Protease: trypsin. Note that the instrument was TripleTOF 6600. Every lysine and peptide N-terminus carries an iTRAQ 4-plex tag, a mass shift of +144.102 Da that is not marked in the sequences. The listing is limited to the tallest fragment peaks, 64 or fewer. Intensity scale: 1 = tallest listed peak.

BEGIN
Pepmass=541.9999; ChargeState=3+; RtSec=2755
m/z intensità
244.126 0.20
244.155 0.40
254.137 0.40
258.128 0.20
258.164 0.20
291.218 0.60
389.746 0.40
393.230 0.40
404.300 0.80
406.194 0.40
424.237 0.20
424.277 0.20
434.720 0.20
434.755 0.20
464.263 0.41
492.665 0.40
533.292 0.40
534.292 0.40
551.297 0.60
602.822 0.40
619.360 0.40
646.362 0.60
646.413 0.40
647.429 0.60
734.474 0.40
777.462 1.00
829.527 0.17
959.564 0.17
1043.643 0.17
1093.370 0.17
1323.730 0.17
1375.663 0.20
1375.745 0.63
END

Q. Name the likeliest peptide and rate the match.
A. TFASLLISSGVLK, very high

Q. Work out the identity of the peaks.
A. 291.218 (y1) | 393.230 (b2) | 404.300 (y2) | 424.277 (y7^2+) | 464.263 (b3) | 533.292 (b4-18) | 551.297 (b4) | 646.362 (b5-18) | 647.429 (y5) | 734.474 (y6) | 777.462 (b6) | 829.527 (y7-18) | 959.564 (b8-18)

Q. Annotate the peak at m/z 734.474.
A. m/z: 734.474 | Ion: y6 | Description: the last 6 residues (SSGVLK), charge 1+

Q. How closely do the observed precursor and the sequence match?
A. The theoretical m/z is 542.0023, which gives an error of -4.4 ppm.

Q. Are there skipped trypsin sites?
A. No missed cleavages.